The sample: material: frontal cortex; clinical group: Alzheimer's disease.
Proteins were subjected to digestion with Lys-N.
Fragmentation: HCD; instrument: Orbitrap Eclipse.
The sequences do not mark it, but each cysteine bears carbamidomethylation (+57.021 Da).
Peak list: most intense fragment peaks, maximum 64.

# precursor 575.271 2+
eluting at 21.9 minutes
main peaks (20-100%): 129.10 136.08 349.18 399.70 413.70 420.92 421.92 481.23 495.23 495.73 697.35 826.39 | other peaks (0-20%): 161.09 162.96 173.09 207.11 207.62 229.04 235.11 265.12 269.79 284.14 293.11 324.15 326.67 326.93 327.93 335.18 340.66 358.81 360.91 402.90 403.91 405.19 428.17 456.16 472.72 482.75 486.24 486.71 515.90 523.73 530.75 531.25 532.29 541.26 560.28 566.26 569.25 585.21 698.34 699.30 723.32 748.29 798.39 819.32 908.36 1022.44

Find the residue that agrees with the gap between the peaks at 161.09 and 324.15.
Spacing 163.06 -> tyrosine (Y), residue mass 163.06.

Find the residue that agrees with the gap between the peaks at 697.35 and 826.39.
The gap is 129.04, which matches glutamate (E), residue mass 129.04.

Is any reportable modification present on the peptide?
No modifications to list.

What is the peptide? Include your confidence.
KLCTGHEYAA (prob. 99%)

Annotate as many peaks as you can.
136.08 = immonium Y, 161.09 = y2, 207.11 = int(YA-CO), 235.11 = int(YA), 265.12 = int(EY-CO), 293.11 = int(EY), 324.15 = y3, 340.66 = b6-NH3++, 349.18 = b6++, 405.19 = b7-NH3++, 413.70 = b7++, 486.24 = b4-NH3, 486.71 = b8-NH3++, 495.23 = b8++, 530.75 = b9++, 566.26 = prec-H2O++, 697.35 = b6, 798.39 = a7, 826.39 = b7, 908.36 = y8

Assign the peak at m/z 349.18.
The annotation at m/z 349.18 is b6++, which stands for the first 6 residues (KLCTGH), charge 2+.

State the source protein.
Calcium/calmodulin-dependent protein kinase type II subunit beta (CAMK2B, Q13554), residues 33 to 42.